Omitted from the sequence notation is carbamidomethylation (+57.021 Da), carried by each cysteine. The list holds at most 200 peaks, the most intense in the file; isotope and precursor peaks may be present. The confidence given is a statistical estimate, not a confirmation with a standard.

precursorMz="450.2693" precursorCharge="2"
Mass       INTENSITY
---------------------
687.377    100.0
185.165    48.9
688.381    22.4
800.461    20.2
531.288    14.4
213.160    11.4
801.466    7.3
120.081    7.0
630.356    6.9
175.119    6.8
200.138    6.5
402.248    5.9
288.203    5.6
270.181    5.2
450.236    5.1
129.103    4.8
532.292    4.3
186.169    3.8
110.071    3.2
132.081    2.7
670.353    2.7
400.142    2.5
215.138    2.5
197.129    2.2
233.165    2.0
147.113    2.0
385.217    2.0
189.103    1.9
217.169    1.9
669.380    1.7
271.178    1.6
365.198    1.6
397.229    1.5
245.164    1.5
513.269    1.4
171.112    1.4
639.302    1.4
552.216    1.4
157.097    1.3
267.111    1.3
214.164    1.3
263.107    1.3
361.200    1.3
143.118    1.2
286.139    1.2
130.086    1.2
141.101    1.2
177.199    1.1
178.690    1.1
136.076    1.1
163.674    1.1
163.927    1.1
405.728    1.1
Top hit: VLGVENLR (confidence 99%)
Modified residues: none
Formula: C39H70N12O12
Monoisotopic mass: 898.5236 Da
Precursor mass error: +0.5 ppm
Share of listed intensity explained: 82%
Backbone bonds with an ion: 7 of 7
Protein's organism: Homo sapiens
Order taken from the database: none
Peak assignments:
ion	m/z
y1	175.12
y2	288.20
y3	402.25
y4	531.29
y5	630.36
y6	687.38
y7	800.46
b2	213.16
b3	270.18
y2-NH3	271.18
y3-NH3	385.22
y6-NH3	670.35
a2	185.17
internal GV-CO	129.10
internal LG-CO	143.12
internal GV	157.10
internal LG	171.11
internal GVE	286.14
a2 M+1	186.17
b2 M+1	214.16
y4 M+1	532.29
y6 M+1	688.38
y7 M+1	801.47

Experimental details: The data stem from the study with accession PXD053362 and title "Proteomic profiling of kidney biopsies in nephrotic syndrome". Sample origin: Homo sapiens. Recorded for this sample: material: laser-microdissected kidney biopsy tissue (FFPE); clinical group: idiopathic nephrotic syndrome. Protein digestion was performed with trypsin. Instrument: Orbitrap Exploris 480 (fragmentation by HCD).